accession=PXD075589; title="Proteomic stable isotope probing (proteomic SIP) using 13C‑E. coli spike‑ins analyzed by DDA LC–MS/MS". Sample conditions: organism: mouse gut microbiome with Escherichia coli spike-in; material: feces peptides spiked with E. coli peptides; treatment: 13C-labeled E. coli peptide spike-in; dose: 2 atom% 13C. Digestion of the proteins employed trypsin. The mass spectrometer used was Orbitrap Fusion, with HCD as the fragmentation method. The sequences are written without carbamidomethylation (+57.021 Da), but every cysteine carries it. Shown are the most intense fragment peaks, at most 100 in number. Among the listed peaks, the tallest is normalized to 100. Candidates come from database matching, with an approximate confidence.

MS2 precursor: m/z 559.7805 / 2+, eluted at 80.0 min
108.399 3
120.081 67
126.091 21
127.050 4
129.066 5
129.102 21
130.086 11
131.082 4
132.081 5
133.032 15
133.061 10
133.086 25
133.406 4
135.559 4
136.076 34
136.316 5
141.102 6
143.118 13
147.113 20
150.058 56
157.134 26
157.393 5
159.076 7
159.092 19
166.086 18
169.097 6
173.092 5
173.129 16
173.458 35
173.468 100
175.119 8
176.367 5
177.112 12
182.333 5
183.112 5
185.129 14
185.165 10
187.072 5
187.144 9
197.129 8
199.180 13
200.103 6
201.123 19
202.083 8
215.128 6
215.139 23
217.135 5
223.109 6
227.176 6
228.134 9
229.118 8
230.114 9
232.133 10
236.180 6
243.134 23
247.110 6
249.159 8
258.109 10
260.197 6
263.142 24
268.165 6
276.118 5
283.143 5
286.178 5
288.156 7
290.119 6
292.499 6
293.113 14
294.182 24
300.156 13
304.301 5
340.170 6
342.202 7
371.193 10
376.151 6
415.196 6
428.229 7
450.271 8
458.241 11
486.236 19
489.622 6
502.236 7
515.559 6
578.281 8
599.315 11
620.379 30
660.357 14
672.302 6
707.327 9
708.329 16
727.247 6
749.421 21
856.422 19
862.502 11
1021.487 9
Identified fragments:
150.058 y1
263.142 y2
185.129 b2
300.156 b3
486.236 b4
599.315 b5
856.422 b7
502.236 y4-H2O
157.134 a2
458.241 a4
159.092 immonium W
Top candidate: AIDWIQELM
P(correct): 0.99
Modified residues: none
Calculated mass: 1117.5478 Da
Explained intensity: 18%
Cleavages seen: 6 of 8
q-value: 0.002